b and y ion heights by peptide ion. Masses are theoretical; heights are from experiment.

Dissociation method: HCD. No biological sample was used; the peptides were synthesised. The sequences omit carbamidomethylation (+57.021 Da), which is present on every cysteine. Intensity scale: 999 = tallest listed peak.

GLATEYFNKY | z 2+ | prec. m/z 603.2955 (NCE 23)
1035.478,999 <y8>
964.441,889 <y7>
734.351,709 <y5>
171.113,679 <b2>
863.393,529 <y6>
182.081,430 <y1>
242.150,380 <b3>
571.287,330 <y4>
518.243,260 <y8^2>
1024.510,260 <b9>
424.219,230 <y3>
343.198,220 <b4>
310.176,180 <y2>
472.240,150 <b5>
635.304,120 <b6>
482.724,110 <y7^2>
512.759,110 <b9^2>
782.372,110 <b7>
896.415,100 <b8>

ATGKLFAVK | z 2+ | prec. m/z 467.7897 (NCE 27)
762.487,999 <y7>
432.271,959 <y8^2>
381.747,599 <y7^2>
147.113,589 <y1>
577.371,370 <y5>
689.398,370 <b7>
788.466,370 <b8>
173.092,310 <b2>
464.287,190 <y4>
246.181,150 <y2>
618.361,100 <b6>
863.535,100 <y8>
317.218,90 <y3>
705.466,90 <y6>
471.293,80 <b5>
353.237,70 <y6^2>
358.208,50 <b4>
345.203,20 <b7^2>

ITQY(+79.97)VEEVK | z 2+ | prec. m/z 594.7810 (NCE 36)
846.365,999 <y6>
246.181,739 <y2>
147.113,729 <y1>
1075.471,569 <y8>
603.335,460 <y5>
504.266,440 <y4>
375.224,260 <y3>
215.139,230 <b2>
974.423,210 <y7>
538.239,160 <y8^2>
487.715,110 <y7^2>
586.227,30 <b4>
814.338,30 <b6>